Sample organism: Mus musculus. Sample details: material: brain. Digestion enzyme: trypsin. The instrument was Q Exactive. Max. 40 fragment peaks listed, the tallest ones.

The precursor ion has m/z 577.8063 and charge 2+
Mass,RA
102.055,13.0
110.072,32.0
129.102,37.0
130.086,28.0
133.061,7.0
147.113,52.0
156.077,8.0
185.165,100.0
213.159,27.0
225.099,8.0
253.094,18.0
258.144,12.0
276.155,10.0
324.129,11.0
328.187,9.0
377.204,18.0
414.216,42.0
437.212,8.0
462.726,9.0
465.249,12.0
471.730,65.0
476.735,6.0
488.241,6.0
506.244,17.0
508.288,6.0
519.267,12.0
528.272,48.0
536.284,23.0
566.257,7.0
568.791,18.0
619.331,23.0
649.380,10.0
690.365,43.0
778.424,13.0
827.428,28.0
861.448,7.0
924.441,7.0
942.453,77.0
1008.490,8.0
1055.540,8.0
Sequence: VIDHAIETEK
Estimated confidence: 99%
Mods: none
Chemical formula: C50H83N13O18
Calculated monoisotopic mass: 1153.5979 Da
Precursor mass error: +0.1 ppm
Cleavages seen: 9 of 9
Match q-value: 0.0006
Residues whose order the peaks leave open: none
Peak annotations: 147.11 -> y1+, 276.16 -> y2+, 377.20 -> y3+, 506.24 -> y4+, 619.33 -> y5+, 690.37 -> y6+, 827.43 -> y7+, 414.22 -> y7++, 942.45 -> y8+, 471.73 -> y8++, 1055.54 -> y9+, 528.27 -> y9++, 213.16 -> b2+, 328.19 -> b3+, 465.25 -> b4+, 536.28 -> b5+, 1008.49 -> b9+, 129.10 -> y1-H2O+, 130.09 -> y1-NH3+, 258.14 -> y2-H2O+, 488.24 -> y4-H2O+, 924.44 -> y8-H2O+, 462.73 -> y8-H2O++, 519.27 -> y9-H2O++, 861.45 -> b8-H2O+, 185.17 -> a2+, 508.29 -> a5+, 225.10 -> int DH-CO, 253.09 -> int DH, 324.13 -> int DHA, 437.21 -> int IDHA, 102.06 -> immonium E, 110.07 -> immonium H